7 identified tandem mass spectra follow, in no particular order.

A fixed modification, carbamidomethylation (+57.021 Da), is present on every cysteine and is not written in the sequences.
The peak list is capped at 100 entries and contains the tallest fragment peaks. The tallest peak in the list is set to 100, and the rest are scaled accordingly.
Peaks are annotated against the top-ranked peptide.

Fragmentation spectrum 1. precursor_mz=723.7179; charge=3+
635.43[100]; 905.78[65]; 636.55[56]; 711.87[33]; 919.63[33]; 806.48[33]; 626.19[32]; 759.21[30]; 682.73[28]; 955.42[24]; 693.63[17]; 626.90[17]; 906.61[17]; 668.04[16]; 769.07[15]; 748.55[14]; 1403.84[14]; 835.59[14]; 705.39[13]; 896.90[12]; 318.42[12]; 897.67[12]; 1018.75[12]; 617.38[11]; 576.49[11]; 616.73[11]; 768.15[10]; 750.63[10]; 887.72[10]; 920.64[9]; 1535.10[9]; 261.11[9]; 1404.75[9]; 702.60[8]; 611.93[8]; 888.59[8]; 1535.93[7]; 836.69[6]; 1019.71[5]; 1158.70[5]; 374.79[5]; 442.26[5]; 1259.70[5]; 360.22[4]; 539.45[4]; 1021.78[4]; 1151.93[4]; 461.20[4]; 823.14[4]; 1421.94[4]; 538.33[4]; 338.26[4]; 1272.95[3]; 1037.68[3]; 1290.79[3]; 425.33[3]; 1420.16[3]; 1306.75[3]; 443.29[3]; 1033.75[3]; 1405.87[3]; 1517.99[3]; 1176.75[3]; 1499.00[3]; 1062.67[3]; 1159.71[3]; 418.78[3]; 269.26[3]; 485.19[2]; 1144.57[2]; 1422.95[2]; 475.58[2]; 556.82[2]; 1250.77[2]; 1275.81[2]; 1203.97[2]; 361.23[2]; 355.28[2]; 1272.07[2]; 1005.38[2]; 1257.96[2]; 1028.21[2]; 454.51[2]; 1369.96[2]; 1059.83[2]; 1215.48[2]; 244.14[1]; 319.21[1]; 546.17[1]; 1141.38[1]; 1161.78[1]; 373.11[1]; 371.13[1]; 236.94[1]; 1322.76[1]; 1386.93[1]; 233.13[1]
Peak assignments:
- y2+, 338.26
- y3+, 425.33
- y4+, 538.33
- y5+, 635.43
- y5++, 318.42
- y6+, 748.55
- y6++, 374.79
- y7+, 835.59
- y9+, 1037.68
- y10++, 576.49
- y11+, 1250.77
- y11++, 626.19
- y12++, 682.73
- y15++, 905.78
- y16++, 955.42
- b2+, 261.11
- b3+, 360.22
- b6+, 806.48
- b7+, 919.63
- b8+, 1018.75
- b11++, 668.04
- b12+, 1421.94
- b13++, 768.15
- b12-H2O+, 1403.84
- b12-H2O++, 702.60
- b13-H2O++, 759.21
- y7+ 13C, 836.69
- b7+ 13C, 920.64
- b8+ 13C, 1019.71
- b12-H2O+ 13C, 1404.75
- b12+ 13C, 1422.95
Rank 1: LFVPYWIVNDSSLPLSYR - 99%
Explained intensity: 58%; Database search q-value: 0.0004; Order not fixed by the main ion series: L1-F2, P4-W6, D10-S11, Y17-R18

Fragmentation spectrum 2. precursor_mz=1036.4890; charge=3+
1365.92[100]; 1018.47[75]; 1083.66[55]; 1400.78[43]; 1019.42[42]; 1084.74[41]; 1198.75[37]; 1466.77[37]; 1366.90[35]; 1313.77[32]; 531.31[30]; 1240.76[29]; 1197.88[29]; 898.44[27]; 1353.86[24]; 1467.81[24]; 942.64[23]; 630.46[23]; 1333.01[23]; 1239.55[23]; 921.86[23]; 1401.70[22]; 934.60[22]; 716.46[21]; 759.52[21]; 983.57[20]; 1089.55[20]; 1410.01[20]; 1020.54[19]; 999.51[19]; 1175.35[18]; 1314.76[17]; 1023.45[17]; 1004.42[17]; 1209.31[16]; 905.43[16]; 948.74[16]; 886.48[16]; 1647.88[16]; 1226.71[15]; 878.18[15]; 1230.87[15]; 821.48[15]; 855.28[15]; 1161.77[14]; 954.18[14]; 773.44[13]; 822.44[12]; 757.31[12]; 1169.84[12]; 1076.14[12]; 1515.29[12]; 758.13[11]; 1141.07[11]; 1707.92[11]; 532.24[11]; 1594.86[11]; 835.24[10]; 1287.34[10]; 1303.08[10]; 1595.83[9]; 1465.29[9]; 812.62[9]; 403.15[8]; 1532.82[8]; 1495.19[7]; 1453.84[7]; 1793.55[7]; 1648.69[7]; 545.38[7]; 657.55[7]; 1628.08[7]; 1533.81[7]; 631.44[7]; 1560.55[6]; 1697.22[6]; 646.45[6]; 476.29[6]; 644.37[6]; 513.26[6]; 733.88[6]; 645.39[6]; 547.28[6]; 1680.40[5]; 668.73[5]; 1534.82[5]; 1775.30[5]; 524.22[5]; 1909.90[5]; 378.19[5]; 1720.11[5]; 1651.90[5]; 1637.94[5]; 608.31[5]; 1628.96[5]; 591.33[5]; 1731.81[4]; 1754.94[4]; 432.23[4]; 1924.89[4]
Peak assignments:
- y4+, 531.31
- y5+, 630.46
- y6+, 759.52
- y9+, 1083.66
- y10+, 1198.75
- y11+, 1313.77
- y11++, 657.55
- y12+, 1400.78
- y13++, 757.31
- y14++, 821.48
- y15+, 1754.94
- y15++, 878.18
- y16++, 934.60
- y23++, 1365.92
- b3+, 378.19
- b12+, 1466.77
- b13+, 1594.86
- b14+, 1707.92
- b16+, 1909.90
- b20++, 1175.35
- b21++, 1239.55
- b24++, 1410.01
- y14-H2O++, 812.62
- b21-H2O++, 1230.87
- y4+ 13C, 532.24
- y5+ 13C, 631.44
- y9+ 13C, 1084.74
- y11+ 13C, 1314.76
- y12+ 13C, 1401.70
- b12+ 13C, 1467.81
- b13+ 13C, 1595.83
Rank 1: DYVPQDM(+15.99)M(+15.99)DILLQLSDDPNLEVQLDR - 99%
Explained intensity: 43%; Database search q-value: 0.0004; Order not fixed by the main ion series: D1-V3, P4-I10, P18-L20, Q23-L24, D25-R26

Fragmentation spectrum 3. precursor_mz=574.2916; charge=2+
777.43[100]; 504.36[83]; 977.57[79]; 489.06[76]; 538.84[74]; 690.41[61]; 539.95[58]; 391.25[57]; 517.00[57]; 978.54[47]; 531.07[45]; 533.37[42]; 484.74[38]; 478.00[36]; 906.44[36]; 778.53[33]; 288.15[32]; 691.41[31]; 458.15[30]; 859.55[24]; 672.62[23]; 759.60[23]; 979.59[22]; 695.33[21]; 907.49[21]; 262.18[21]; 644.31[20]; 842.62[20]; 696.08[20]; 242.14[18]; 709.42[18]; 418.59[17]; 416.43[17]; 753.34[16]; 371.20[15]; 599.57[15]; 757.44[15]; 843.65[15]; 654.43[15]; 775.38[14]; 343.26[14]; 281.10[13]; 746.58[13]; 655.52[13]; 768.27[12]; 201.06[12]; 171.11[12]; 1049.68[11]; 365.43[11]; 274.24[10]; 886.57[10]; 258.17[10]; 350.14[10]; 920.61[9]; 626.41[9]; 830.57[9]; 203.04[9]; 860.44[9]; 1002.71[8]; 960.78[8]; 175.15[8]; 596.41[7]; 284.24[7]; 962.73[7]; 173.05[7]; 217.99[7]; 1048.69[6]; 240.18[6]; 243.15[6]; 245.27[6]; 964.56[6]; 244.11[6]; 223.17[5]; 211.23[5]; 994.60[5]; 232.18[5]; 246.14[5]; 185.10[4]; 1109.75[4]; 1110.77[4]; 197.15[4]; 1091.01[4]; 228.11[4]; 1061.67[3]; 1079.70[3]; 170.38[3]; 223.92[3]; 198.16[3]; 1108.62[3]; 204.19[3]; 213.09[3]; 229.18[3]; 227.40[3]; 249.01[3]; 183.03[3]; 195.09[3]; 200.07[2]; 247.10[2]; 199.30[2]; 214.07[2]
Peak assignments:
- y1+, 175.15
- y2+, 262.18
- y3+, 391.25
- y4+, 504.36
- y5+, 690.41
- y6+, 777.43
- y7+, 906.44
- y8+, 977.57
- y9+, 1048.69
- b2+, 171.11
- b3+, 242.14
- b4+, 371.20
- b5+, 458.15
- b6+, 644.31
- b7+, 757.44
- b8+, 886.57
- b6-H2O+, 626.41
- a4+, 343.26
- y5+ 13C, 691.41
- y6+ 13C, 778.53
- y7+ 13C, 907.49
- y8+ 13C, 978.54
Rank 1: VAAESWLESR - 99%
Explained intensity: 41%; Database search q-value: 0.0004; Order not fixed by the main ion series: none

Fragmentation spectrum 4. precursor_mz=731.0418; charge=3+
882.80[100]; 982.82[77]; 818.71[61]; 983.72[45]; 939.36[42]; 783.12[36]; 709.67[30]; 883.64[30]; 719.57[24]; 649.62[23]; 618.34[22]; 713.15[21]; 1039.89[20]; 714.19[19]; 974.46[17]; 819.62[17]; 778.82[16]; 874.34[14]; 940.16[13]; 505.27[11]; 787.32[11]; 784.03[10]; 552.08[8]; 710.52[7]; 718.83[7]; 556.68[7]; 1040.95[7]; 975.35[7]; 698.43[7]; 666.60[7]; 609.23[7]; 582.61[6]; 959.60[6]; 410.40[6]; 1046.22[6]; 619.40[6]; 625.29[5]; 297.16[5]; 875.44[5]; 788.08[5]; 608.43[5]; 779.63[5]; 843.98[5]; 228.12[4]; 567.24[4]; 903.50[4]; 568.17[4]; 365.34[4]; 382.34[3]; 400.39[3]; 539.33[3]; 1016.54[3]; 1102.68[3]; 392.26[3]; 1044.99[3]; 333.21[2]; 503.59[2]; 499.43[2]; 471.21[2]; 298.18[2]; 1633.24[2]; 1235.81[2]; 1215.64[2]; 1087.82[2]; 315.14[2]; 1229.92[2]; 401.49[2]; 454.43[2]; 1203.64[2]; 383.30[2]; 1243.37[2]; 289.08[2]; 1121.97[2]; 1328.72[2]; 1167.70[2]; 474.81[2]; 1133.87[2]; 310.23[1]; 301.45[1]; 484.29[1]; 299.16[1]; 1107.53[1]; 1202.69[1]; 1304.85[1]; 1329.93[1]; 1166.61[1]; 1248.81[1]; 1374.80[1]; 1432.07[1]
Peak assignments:
- y3+, 333.21
- y5+, 505.27
- y6+, 618.34
- y10+, 1102.68
- y10++, 552.08
- y11+, 1215.64
- y11++, 608.43
- y13++, 709.67
- y14++, 783.12
- y15++, 818.71
- y16++, 882.80
- y17++, 939.36
- y18++, 982.82
- y19++, 1039.89
- b2+, 228.12
- b11+, 1203.64
- b14++, 787.32
- b15++, 843.98
- b3-H2O+, 297.16
- b5-NH3+, 539.33
- b9-NH3+, 959.60
- b14-H2O++ or b14-NH3++, 778.82
- y6+ 13C, 619.40
Rank 1: LNSIQAFSDINRDVIGDASR - 99%
Explained intensity: 54%; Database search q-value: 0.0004; Order not fixed by the main ion series: S8-D9, R12-V14, G16-D17, A18-R20

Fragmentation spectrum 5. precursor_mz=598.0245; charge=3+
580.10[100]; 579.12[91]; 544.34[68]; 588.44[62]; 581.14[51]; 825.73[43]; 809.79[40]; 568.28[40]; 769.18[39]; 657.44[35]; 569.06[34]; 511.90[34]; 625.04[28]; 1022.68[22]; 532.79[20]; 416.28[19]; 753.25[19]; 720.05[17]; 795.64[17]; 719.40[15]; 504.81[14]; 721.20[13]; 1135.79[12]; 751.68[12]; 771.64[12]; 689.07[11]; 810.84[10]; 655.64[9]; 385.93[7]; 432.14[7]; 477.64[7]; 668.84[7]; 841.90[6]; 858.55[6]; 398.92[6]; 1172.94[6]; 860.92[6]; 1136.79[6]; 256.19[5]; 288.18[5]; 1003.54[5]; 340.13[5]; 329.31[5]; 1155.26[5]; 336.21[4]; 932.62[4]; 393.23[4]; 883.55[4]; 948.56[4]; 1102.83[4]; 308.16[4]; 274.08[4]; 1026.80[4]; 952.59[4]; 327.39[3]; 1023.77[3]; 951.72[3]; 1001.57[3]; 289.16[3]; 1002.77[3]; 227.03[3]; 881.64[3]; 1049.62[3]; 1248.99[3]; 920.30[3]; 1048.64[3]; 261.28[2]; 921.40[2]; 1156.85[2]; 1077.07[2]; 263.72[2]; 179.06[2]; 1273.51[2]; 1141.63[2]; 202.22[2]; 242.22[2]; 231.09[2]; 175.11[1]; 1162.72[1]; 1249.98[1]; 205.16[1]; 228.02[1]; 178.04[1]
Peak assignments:
- y1+, 175.11
- y2+, 288.18
- y3+, 416.28
- y4+, 544.34
- y5+, 657.44
- y5++, 329.31
- y6++, 385.93
- y10+, 1162.72
- y11++, 655.64
- y12++, 719.40
- y13++, 769.18
- y14++, 825.73
- b3+, 256.19
- b9+, 951.72
- b10+, 1022.68
- b10++, 511.90
- b11+, 1135.79
- b11++, 568.28
- b12++, 625.04
- b13++, 689.07
- b14++, 753.25
- b15++, 809.79
- y9-NH3++ or y9-H2O++, 504.81
- b10+ 13C, 1023.77
- b11+ 13C, 1136.79
Rank 1: AALVQFHALALLQQIR - 99%
Explained intensity: 45%; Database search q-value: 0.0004; Order not fixed by the main ion series: H7-L9

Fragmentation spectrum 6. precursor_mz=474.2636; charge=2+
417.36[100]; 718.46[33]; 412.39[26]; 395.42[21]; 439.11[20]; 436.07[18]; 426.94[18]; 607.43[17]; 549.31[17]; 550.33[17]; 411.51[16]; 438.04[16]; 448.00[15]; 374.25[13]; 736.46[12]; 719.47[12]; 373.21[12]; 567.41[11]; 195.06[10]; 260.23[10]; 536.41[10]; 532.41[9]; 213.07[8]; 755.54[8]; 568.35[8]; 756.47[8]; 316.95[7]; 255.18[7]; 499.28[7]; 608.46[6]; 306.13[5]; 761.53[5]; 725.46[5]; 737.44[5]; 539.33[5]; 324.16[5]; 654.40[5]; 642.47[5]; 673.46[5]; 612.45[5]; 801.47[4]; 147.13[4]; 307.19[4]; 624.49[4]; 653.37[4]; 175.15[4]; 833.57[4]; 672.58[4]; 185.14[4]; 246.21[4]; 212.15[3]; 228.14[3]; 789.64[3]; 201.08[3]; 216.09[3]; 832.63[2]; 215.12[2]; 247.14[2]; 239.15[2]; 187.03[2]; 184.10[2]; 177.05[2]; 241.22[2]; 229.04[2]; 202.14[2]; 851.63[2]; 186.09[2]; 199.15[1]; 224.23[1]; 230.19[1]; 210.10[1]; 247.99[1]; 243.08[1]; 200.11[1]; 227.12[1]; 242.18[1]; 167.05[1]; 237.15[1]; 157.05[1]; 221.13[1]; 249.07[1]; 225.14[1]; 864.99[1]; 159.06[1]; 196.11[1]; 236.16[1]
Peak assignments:
- y1+, 147.13
- y2+, 260.23
- y3+, 373.21
- y4+, 536.41
- y5+, 607.43
- y6+, 736.46
- y7+, 833.57
- y7++, 417.36
- b2+, 212.15
- b7+, 801.47
- y6-H2O+, 718.46
- b2-NH3+, 195.06
- b3-NH3+, 324.16
- a2+, 184.10
- y5+ 13C, 608.46
- y6+ 13C, 737.44
Rank 1: NPEAYILK - 99%
Explained intensity: 37%; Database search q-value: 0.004; Order not fixed by the main ion series: none

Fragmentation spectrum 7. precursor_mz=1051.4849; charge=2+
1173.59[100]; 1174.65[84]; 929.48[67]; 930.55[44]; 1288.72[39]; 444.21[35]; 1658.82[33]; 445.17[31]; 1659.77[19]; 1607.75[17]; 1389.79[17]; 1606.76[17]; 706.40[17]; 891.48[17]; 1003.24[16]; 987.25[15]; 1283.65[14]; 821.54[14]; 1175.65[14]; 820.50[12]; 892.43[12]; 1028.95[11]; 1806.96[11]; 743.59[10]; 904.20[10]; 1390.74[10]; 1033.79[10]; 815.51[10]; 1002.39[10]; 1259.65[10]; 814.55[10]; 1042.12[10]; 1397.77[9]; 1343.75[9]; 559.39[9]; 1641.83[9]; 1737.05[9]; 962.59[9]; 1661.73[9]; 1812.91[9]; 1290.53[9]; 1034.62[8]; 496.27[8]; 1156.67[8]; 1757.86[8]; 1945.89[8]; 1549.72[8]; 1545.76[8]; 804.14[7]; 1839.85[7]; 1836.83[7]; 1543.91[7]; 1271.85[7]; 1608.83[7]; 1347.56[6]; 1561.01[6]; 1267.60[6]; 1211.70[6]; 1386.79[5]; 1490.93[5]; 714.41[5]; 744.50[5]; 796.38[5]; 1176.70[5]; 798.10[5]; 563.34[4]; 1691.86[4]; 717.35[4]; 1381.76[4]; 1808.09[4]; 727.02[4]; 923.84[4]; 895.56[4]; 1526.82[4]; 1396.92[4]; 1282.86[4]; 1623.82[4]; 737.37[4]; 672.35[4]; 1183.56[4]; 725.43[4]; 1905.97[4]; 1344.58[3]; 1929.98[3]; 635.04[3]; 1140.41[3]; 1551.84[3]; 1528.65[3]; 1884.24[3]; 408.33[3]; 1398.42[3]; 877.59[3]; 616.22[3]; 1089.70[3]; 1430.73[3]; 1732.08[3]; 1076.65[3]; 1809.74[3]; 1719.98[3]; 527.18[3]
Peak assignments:
- y4+, 444.21
- y5+, 559.39
- y6+, 706.40
- y7+, 820.50
- y8+, 891.48
- y9+, 962.59
- y10+, 1076.65
- y11+, 1173.59
- y12+, 1288.72
- y13+, 1389.79
- y14+, 1549.72
- y15+, 1606.76
- y17+, 1806.96
- y17++, 904.20
- y18+, 1905.97
- b5+, 496.27
- b8+, 814.55
- b9+, 929.48
- b12+, 1211.70
- b16+, 1658.82
- y11-NH3+, 1156.67
- b8-H2O+, 796.38
- b15-NH3+, 1526.82
- b16-NH3+, 1641.83
- b18-NH3+, 1839.85
- a12+, 1183.56
- y8+ 13C, 892.43
- b9+ 13C, 930.55
- y11+ 13C, 1174.65
- y13+ 13C, 1390.74
- y15+ 13C, 1607.75
- b16+ 13C, 1659.77
- y17+ 13C, 1808.09
Rank 1: VPVAEGCTDPNAANFDPTAR - 99%
Explained intensity: 60%; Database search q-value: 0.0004; Order not fixed by the main ion series: V1-P2, A4-E5, P17-R20

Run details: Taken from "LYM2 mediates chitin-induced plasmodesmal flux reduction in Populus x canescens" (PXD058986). Sample origin: Populus tremula x Populus alba. Proteolysis was carried out with trypsin. Instrument | LTQ Orbitrap Velos. The fragment scans are low resolution (about ±0.5 m/z).